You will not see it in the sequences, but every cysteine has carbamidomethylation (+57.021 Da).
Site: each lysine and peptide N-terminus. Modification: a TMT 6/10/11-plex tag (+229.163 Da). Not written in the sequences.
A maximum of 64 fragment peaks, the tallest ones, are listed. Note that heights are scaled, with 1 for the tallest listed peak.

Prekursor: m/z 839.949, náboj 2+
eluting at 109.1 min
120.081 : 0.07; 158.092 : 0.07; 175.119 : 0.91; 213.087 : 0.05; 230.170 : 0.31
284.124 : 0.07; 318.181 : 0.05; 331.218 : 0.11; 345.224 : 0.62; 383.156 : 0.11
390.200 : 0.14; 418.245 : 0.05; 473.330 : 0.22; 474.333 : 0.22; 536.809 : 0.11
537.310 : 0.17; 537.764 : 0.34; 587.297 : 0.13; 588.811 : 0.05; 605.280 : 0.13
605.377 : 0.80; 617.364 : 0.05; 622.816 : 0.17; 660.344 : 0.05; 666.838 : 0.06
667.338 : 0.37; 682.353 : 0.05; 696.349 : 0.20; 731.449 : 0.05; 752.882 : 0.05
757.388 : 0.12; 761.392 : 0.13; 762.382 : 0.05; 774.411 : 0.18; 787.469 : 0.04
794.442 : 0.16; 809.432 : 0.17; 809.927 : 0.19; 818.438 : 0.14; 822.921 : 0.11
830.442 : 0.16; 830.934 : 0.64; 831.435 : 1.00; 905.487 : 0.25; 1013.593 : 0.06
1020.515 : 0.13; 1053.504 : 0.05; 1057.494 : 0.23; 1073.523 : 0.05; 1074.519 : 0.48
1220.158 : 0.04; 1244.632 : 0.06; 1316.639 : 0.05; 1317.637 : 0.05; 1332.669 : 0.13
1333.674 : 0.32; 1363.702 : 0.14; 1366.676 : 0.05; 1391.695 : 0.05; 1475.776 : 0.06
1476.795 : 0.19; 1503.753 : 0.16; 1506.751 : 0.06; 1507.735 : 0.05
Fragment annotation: 175.119: y1 +R | 605.377: y5 | 905.487: y9 | 1020.515: y10 +D | 588.811: y11^2 +R | 390.200: b1 +C | 774.411: b4 +LRD | 831.435: b5 +G | 1074.519: b8 +AGD | 537.764: b8^2 | 587.297: b9^2 +V | 1244.632: b10 +A | 622.816: b10^2 | 1391.695: b11 +F | 696.349: b11^2 | 158.092: y1-NH3 | 418.245: y3-NH3 | 757.388: b4-NH3 | 1057.494: b8-NH3 | 1363.702: a11 | 318.181: int(VAF) | 120.081: immonium F | 230.170: tag ion
Possible peptides: {"CLRDGAGDVAFIR": "99%"}
Modifications: only the fixed ones; Molecular formula: C69[13C]4H120N21[15N]O21S; Monoisotopic mass: 1677.8824 Da; Intensity explained: 51%; Species: Homo sapiens

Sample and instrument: The sample derives from Homo sapiens. Sample conditions: material: lung tissue; clinical group: never-smoker lung adenocarcinoma without EGFR or ALK alteration; extract: tryptic peptides, high-pH reversed-phase fraction, global proteome; fraction: 12. Proteins were cut into peptides with trypsin. The mass spectrometer used was Q Exactive, with HCD as the fragmentation method.